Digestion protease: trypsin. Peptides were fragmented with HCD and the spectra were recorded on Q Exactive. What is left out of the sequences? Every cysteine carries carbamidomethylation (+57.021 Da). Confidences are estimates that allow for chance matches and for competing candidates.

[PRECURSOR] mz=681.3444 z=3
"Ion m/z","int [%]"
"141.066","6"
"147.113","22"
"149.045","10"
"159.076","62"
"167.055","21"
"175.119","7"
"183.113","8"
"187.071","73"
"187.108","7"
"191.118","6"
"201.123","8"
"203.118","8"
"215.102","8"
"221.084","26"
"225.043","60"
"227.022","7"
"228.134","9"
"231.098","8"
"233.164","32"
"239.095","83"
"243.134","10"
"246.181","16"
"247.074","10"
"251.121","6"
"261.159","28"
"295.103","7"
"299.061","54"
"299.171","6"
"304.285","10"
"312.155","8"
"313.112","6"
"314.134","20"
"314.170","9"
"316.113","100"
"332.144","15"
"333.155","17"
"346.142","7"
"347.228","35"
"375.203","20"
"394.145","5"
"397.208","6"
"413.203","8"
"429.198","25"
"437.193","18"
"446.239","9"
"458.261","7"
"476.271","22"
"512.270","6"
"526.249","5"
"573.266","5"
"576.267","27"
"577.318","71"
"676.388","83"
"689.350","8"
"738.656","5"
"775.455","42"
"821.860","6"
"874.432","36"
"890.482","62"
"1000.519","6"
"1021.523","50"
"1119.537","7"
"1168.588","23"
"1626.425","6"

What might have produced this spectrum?
DAELFLNAFMDVVTETVK
Match confidence: secure

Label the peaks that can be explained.
147.113 y1, 246.181 y2, 347.228 y3, 476.271 y4, 577.318 y5, 676.388 y6, 775.455 y7, 890.482 y8, 1021.523 y9, 1168.588 y10, 187.071 b2, 316.113 b3, 429.198 b4, 576.267 b5, 689.350 b6, 874.432 b8, 458.261 y4-H2O, 159.076 a2, 183.113 int. VT-H2O, 187.108 int. DV-CO, 201.123 int. VT, 215.102 int. DV, 228.134 int. LN, 231.098 int. TE, 233.164 int. LF-CO, 243.134 int. EL, 247.074 int. MD, 261.159 int. LF, 299.171 int. LNA, 314.134 int. TET-H2O, 314.170 int. AEL, 332.144 int. TET, 333.155 int. NAF, 346.142 int. MDV, 375.203 int. FLN, 394.145 int. FMD, 446.239 int. FLNA

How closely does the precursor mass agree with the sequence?
Theoretical m/z = 681.3432, thus error = +1.7 ppm.

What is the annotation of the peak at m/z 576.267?
mz=576.267; ion=b5; description=the first 5 residues (DAELF), charge 1+